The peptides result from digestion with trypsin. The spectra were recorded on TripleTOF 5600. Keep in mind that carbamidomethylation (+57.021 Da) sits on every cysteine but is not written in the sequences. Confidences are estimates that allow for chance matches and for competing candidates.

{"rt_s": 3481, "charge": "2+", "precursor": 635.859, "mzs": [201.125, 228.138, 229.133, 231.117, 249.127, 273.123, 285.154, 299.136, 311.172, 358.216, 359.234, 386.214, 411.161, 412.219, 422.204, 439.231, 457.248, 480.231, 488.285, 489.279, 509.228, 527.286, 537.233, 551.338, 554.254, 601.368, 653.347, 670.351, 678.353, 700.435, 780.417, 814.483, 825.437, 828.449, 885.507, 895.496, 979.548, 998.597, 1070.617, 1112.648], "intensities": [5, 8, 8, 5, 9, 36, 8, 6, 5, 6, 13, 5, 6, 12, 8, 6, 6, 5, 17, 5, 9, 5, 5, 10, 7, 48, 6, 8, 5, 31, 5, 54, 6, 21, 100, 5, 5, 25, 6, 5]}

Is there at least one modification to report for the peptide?
No, there is none to report.

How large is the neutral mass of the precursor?
1269.703 Da, the result of (m/z minus 1.00728) times 2.

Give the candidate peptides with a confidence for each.
TGNLANVIEIAR 99%

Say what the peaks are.
| m/z | ion |
|---|---|
| 359.234 | y3 |
| 488.285 | y4 |
| 601.368 | y5 |
| 700.435 | y6 |
| 814.483 | y7 |
| 885.507 | y8 |
| 998.597 | y9 |
| 1112.648 | y10 |
| 273.123 | b3 |
| 457.248 | b5 |
| 670.351 | b7 |
| 229.133 | y2-NH3 |
| 439.231 | b5-H2O |
| 554.254 | b6-NH3 |
| 285.154 | int GNL |

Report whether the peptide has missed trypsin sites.
No.